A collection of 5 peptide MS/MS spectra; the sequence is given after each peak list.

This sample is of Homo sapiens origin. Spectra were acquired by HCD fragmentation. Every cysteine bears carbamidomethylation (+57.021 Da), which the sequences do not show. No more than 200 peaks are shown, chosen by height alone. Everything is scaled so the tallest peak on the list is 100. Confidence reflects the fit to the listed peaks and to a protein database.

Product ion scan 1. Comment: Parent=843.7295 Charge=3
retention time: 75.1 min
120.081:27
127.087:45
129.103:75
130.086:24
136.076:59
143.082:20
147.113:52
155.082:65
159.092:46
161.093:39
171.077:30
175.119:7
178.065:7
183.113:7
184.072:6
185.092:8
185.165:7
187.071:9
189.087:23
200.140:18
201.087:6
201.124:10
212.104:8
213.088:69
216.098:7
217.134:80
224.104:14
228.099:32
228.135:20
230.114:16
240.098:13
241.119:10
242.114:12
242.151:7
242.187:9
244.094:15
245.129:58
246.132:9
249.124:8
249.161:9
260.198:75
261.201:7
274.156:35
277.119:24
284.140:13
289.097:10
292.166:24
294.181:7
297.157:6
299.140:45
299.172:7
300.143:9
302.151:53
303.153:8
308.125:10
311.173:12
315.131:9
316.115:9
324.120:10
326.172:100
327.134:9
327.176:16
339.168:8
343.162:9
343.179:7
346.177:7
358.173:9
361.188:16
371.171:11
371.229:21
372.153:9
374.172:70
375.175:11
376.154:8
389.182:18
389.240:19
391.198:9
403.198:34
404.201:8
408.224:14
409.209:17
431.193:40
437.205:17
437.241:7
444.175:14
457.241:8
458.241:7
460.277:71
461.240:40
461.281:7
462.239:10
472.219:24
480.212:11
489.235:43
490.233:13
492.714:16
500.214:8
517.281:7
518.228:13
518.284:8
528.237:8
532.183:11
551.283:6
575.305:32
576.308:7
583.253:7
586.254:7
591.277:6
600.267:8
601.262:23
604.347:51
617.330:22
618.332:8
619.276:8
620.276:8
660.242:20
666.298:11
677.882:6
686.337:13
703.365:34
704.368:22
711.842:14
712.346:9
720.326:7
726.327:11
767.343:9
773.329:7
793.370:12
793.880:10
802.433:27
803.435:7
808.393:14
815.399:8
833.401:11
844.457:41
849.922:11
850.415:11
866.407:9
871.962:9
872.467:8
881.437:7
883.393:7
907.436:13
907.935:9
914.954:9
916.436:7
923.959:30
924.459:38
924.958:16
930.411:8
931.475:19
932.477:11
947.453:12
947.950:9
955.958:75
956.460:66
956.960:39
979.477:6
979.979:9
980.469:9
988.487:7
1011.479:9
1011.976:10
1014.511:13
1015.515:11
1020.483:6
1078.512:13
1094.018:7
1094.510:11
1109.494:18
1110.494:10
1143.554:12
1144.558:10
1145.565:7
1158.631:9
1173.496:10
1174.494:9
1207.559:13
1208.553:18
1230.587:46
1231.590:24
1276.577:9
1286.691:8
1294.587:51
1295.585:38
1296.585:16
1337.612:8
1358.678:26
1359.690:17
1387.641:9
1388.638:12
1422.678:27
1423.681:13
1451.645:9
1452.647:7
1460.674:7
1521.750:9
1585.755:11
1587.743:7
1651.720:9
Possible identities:
1. TSGPFEPDLYKSEM(+15.99)EVQDAELK [secure]
Elemental formula: C110H169N25O41S
Cleavages seen: 19 of 21
Annotated peaks: 120.08 immonium F | 129.10 y1-H2O | 130.09 y1-NH3 | 136.08 immonium Y | 147.11 y1 | 161.09 a2 | 171.08 b2-H2O | 189.09 b2 | 224.10 int. SGP-H2O | 228.10 b3-H2O | 242.11 int. SGP | 242.19 y2-H2O | 260.20 y2 | 261.20 y2 isotope | 302.15 int. GPF | 303.15 int. GPF isotope | 315.13 int. QDA | 316.12 int. DAE | 326.17 int. PDL | 327.18 int. PDL isotope | 343.16 b4 | 343.18 y6-H2O++ | 371.23 y3-H2O | 374.17 int. PFE | 375.18 int. PFE isotope | 376.15 int. M(+15.99)EV | 389.18 int. SGPF | 389.24 y3 | 431.19 int. GPFE | 444.18 int. QDAE | 457.24 y8-H2O++ | 460.28 y4 | 461.28 y4 isotope | 472.22 b5-H2O | 489.24 int. PDLY | 490.23 int. PDLY isotope | 575.31 y5 | 576.31 y5 isotope | 586.25 int. PFEPD | 591.28 a6 | 601.26 b6-H2O | 617.33 int. PDLYK | 618.33 int. PDLYK isotope | 619.28 b6 | 686.34 y6-NH3 | 703.37 y6 | 704.37 y6 isotope | 711.84 y12++ | 712.35 y12++ isotope | 793.37 y13++ | 802.43 y7 | 803.44 y7 isotope | 849.92 y14++ | 907.44 y15++ | 907.94 y15++ isotope | 923.96 y16-CH4SO++ | 924.46 y16-CH4SO++ isotope | 924.96 y16-CH4SO++ 2nd isotope | 931.48 y8 | 932.48 y8 isotope | 947.45 y16-NH3++ | 947.95 y16-NH3++ isotope | 955.96 y16++ | 956.46 y16++ isotope | 956.96 y16++ 2nd isotope | 988.49 y17-CH4SO++ | 1011.48 y17-H2O++ | 1011.98 y17-H2O++ isotope | 1014.51 y9-CH4SO | 1015.52 y9-CH4SO isotope | 1020.48 y17++ | 1078.51 y9 | 1094.02 y18++ | 1143.55 y10-CH4SO | 1144.56 y10-CH4SO isotope | 1145.57 y10-CH4SO 2nd isotope | 1207.56 y10 | 1208.55 y10 isotope | 1230.59 y11-CH4SO | 1231.59 y11-CH4SO isotope | 1276.58 y11-H2O | 1294.59 y11 | 1295.59 y11 isotope | 1296.59 y11 2nd isotope | 1358.68 y12-CH4SO | 1359.69 y12-CH4SO isotope | 1422.68 y12 | 1423.68 y12 isotope | 1521.75 y13-CH4SO | 1585.76 y13

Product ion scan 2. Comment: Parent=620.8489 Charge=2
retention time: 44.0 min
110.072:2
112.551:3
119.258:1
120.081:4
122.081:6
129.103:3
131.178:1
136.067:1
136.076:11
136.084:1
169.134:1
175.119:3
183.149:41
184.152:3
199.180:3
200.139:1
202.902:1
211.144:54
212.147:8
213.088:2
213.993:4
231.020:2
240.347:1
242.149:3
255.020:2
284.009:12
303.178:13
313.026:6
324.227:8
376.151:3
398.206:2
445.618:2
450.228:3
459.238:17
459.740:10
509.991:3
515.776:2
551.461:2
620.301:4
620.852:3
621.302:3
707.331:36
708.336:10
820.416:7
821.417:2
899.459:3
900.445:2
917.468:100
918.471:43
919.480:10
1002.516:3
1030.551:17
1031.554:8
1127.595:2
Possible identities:
1. LPLPLSTSEQR [secure]
Elemental formula: C54H93N15O18
Cleavages seen: 7 of 10
Annotated peaks: 175.12 y1 | 183.15 a2 | 184.15 a2 isotope | 211.14 b2 | 212.15 b2 isotope | 303.18 y2 | 324.23 b3 | 450.23 y8-H2O++ | 459.24 y8++ | 459.74 y8++ isotope | 515.78 y9++ | 620.85 precursor++ | 707.33 y6 | 708.34 y6 isotope | 820.42 y7 | 821.42 y7 isotope | 899.46 y8-H2O | 900.45 y8-NH3 | 917.47 y8 | 918.47 y8 isotope | 919.48 y8 2nd isotope | 1030.55 y9 | 1031.55 y9 isotope | 1127.60 y10

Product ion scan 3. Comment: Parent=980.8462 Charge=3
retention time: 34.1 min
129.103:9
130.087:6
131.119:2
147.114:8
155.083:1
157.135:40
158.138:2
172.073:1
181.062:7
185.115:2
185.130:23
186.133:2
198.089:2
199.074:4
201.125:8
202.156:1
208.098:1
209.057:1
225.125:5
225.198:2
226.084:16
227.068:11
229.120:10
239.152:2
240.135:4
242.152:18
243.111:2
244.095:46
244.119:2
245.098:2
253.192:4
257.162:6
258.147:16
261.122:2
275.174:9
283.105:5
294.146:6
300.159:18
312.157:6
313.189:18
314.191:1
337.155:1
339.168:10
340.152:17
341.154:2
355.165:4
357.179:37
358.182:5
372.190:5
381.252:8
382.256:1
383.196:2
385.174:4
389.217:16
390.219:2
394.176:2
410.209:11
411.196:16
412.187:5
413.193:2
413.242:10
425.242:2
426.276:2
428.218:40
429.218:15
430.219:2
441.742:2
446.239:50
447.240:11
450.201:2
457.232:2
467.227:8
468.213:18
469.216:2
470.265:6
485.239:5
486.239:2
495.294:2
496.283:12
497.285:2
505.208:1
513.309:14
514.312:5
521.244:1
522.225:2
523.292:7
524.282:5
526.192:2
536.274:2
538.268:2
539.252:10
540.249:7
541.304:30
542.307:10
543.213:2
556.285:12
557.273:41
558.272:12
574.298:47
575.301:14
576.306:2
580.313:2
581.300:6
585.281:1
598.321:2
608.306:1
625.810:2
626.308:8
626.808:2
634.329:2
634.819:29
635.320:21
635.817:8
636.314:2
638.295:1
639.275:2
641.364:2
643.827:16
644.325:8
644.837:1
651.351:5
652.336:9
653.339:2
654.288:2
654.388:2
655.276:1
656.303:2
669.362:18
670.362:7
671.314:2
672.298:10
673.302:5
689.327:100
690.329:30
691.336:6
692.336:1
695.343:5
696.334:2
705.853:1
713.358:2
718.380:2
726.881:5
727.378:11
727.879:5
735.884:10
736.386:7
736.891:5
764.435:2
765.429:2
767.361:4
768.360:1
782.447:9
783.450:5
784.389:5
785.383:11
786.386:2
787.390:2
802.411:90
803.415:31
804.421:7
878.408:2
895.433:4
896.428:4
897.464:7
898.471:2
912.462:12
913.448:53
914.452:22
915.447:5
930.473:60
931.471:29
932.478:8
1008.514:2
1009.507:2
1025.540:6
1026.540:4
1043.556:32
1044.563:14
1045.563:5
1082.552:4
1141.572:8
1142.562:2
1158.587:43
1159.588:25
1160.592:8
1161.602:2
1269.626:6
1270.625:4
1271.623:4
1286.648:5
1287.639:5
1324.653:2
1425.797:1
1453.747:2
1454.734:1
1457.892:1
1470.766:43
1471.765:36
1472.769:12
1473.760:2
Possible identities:
1. (+42.01)-ATNALDEKSKLEKALQDLQLDQGNQK [probable]
Elemental formula: C124H210N36O46
Cleavages seen: 12 of 25
Annotated peaks: 129.10 y1-H2O | 130.09 y1-NH3 | 147.11 y1 | 157.14 int. AL-CO | 158.14 int. AL-CO isotope | 172.07 int. GN | 185.13 int. AL | 186.13 int. AL isotope | 201.13 int. LD-CO | 229.12 int. LD | 242.15 int. LQ | 243.11 int. NQ | 244.10 int. QD | 245.10 int. QD isotope | 257.16 y2-H2O | 258.15 y2-NH3 | 275.17 y2 | 300.16 int. ALD | 313.19 int. ALQ | 314.19 int. ALQ isotope | 357.18 int. LQD | 358.18 int. LQD isotope | 372.19 y3-NH3 | 389.22 y3 | 390.22 y3 isotope | 428.22 int. ALQD | 429.22 int. ALQD isotope | 430.22 int. ALQD 2nd isotope | 446.24 y4 | 447.24 y4 isotope | 470.27 int. LQDL | 485.24 int. QDLQ | 486.24 int. QDLQ isotope | 557.27 y5-NH3 | 558.27 y5-NH3 isotope | 574.30 y5 | 575.30 y5 isotope | 576.31 y5 2nd isotope | 598.32 b11-H2O++ | 634.82 y11-H2O++ | 635.32 y11-H2O++ isotope | 635.82 y11-H2O++ 2nd isotope | 636.31 y11-H2O++ 3rd isotope | 643.83 y11++ | 644.33 y11++ isotope | 671.31 y6-H2O | 672.30 y6-NH3 | 673.30 y6-NH3 isotope | 689.33 y6 | 690.33 y6 isotope | 691.34 y6 2nd isotope | 692.34 y6 3rd isotope | 735.88 y13++ | 736.39 y13++ isotope | 736.89 y13++ 2nd isotope | 785.38 y7-NH3 | 786.39 y7-NH3 isotope | 787.39 y7-NH3 2nd isotope | 802.41 y7 | 803.42 y7 isotope | 804.42 y7 2nd isotope | 912.46 y8-H2O | 913.45 y8-NH3 | 914.45 y8-NH3 isotope | 915.45 y8-NH3 2nd isotope | 930.47 y8 | 931.47 y8 isotope | 932.48 y8 2nd isotope | 1025.54 y9-H2O | 1026.54 y9-H2O isotope | 1043.56 y9 | 1044.56 y9 isotope | 1045.56 y9 2nd isotope | 1082.55 b10-H2O | 1158.59 y10 | 1159.59 y10 isotope | 1160.59 y10 2nd isotope | 1161.60 y10 3rd isotope | 1269.63 y11-NH3 | 1270.63 y11-NH3 isotope | 1271.62 y11-NH3 2nd isotope | 1286.65 y11

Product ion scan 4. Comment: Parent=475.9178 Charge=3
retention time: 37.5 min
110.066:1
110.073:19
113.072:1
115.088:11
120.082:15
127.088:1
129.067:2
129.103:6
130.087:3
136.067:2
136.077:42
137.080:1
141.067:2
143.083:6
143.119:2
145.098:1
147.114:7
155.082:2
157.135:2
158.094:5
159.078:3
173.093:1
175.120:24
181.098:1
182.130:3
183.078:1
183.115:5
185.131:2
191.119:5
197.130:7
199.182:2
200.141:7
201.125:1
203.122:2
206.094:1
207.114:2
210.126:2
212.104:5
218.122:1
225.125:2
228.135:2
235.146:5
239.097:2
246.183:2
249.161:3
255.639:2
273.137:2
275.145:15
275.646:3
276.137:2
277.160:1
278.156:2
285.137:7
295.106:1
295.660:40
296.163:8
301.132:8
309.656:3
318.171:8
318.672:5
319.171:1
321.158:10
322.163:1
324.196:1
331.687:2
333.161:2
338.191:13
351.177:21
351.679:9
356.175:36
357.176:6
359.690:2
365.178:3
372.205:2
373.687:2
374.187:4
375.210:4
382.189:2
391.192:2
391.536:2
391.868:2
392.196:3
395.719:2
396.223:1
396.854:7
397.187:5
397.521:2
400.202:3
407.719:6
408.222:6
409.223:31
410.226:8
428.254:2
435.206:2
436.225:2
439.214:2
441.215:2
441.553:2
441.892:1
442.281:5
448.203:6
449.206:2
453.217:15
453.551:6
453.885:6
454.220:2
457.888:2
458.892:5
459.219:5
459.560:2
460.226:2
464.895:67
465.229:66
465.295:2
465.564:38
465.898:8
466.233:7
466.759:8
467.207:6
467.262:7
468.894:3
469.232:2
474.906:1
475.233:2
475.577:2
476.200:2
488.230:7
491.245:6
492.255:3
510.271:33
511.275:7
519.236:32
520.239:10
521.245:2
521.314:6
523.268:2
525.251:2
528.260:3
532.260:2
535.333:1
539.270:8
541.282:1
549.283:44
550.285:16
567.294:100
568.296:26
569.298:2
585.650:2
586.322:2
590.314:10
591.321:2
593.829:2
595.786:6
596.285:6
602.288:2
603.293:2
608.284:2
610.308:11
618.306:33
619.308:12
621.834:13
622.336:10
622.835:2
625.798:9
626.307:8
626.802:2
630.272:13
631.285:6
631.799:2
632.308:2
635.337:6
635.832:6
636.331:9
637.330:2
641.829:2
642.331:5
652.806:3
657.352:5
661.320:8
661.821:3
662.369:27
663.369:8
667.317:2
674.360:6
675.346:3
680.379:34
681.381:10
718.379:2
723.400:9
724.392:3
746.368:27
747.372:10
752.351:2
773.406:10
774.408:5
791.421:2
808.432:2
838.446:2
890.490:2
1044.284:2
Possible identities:
1. AFHYVQLGTAYR [secure]
Elemental formula: C67H96N18O17
Cleavages seen: 8 of 11
Annotated peaks: 110.07 immonium H | 120.08 immonium F | 136.08 immonium Y | 137.08 immonium Y isotope | 141.07 int. GT-H2O | 145.10 int. TA-CO | 155.08 int. TA-H2O | 158.09 y1-NH3 | 159.08 int. GT | 173.09 int. TA | 175.12 y1 | 191.12 a2 | 200.14 int. VQ-CO | 228.14 int. VQ | 255.64 y4++ | 273.14 int. HY-CO | 275.15 y5-H2O++ | 275.65 y5-H2O++ isotope | 285.14 int. FH | 301.13 int. HY | 309.66 b5++ | 321.16 y2-NH3 | 322.16 y2-NH3 isotope | 331.69 y6-H2O++ | 356.18 b3 | 357.18 b3 isotope | 365.18 b6-NH3++ | 373.69 b6++ | 392.20 y3-NH3 | 395.72 y7-H2O++ | 396.22 y7-H2O++ isotope | 400.20 int. HYV | 409.22 y3 | 410.23 y3 isotope | 448.20 int. FHY | 449.21 int. FHY isotope | 491.25 a4 | 492.26 y4-H2O | 510.27 y4 | 511.28 y4 isotope | 519.24 b4 | 520.24 b4 isotope | 521.25 b4 2nd isotope | 528.26 int. HYVQ | 549.28 y5-H2O | 550.29 y5-H2O isotope | 567.29 y5 | 568.30 y5 isotope | 569.30 y5 2nd isotope | 590.31 a5 | 591.32 a5 isotope | 618.31 b5 | 619.31 b5 isotope | 662.37 y6-H2O | 663.37 y6-H2O isotope | 680.38 y6 | 681.38 y6 isotope | 746.37 b6 | 747.37 b6 isotope | 808.43 y7

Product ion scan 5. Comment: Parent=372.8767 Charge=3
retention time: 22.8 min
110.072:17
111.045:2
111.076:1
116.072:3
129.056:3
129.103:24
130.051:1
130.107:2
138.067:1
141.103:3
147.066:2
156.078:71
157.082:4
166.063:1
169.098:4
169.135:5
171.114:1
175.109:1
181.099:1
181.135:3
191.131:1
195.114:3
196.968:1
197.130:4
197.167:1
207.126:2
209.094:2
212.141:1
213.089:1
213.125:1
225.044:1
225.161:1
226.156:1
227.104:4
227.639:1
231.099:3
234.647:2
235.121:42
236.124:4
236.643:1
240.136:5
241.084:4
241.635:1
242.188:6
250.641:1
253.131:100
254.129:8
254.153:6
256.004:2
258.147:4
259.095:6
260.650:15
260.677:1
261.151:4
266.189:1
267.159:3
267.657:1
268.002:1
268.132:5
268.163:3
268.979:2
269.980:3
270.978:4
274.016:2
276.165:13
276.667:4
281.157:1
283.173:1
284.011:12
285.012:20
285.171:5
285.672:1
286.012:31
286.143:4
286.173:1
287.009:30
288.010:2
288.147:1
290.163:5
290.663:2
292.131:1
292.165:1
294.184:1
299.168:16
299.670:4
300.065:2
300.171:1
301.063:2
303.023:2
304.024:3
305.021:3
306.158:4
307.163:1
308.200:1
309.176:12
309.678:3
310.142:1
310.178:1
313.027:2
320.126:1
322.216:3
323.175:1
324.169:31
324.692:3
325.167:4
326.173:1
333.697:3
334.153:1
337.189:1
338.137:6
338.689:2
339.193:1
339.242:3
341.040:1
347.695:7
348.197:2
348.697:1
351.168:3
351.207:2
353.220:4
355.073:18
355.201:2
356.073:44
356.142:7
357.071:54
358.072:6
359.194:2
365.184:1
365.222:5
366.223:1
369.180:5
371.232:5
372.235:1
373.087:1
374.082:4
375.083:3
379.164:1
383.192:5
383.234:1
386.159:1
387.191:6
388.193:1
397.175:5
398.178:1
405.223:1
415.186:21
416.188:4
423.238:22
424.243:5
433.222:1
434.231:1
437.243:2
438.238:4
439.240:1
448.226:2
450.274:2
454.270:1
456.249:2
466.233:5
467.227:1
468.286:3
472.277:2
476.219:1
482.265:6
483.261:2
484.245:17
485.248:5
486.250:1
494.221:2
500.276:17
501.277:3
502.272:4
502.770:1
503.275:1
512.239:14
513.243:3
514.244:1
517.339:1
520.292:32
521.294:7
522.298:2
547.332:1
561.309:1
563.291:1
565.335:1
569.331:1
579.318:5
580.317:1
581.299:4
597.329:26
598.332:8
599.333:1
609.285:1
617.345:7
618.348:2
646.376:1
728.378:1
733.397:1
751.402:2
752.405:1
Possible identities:
1. IKEEPPVAPH [secure]
Elemental formula: C51H81N13O15
Cleavages seen: 9 of 9
Annotated peaks: 110.07 immonium H | 111.08 immonium H isotope | 138.07 y1-H2O | 141.10 int. AP-CO | 156.08 y1 | 157.08 y1 isotope | 169.10 int. AP | 169.14 int. PV-CO | 171.11 int. VA | 195.11 int. PP | 197.13 int. PV | 209.09 int. EP-H2O | 225.16 b2-NH3 | 227.10 int. EP | 231.10 int. EE-CO | 235.12 y2-H2O | 236.12 y2-H2O isotope | 240.14 int. KE-H2O | 241.08 int. EE-H2O | 241.64 b4-H2O++ | 242.19 b2 | 250.64 b4++ | 253.13 y2 | 258.15 int. KE | 259.10 int. EE | 260.65 y5++ | 261.15 y5++ isotope | 290.16 b5-H2O++ | 290.66 b5-H2O++ isotope | 294.18 int. PPV | 299.17 b5++ | 299.67 b5++ isotope | 300.17 b5++ 2nd isotope | 306.16 y3-H2O | 307.16 y3-H2O isotope | 309.18 y6++ | 309.68 y6++ isotope | 310.18 y6++ 2nd isotope | 324.17 y3 | 338.69 b6-H2O++ | 339.19 b6-H2O++ isotope | 347.70 b6++ | 348.20 b6++ isotope | 348.70 b6++ 2nd isotope | 353.22 b3-H2O | 365.22 int. PPVA | 366.22 int. PPVA isotope | 369.18 int. KEE-H2O | 371.23 b3 | 372.24 b3 isotope | 387.19 int. KEE | 388.19 int. KEE isotope | 423.24 y4 | 424.24 y4 isotope | 472.28 a4 | 482.27 b4-H2O | 484.25 int. KEEP | 485.25 int. KEEP isotope | 486.25 int. KEEP 2nd isotope | 500.28 b4 | 501.28 b4 isotope | 502.27 y9++ | 502.77 y9++ isotope | 520.29 y5 | 521.29 y5 isotope | 522.30 y5 2nd isotope | 569.33 a5 | 579.32 b5-H2O | 580.32 b5-H2O isotope | 597.33 b5 | 598.33 b5 isotope | 599.33 b5 2nd isotope | 617.35 y6 | 618.35 y6 isotope | 728.38 y7-H2O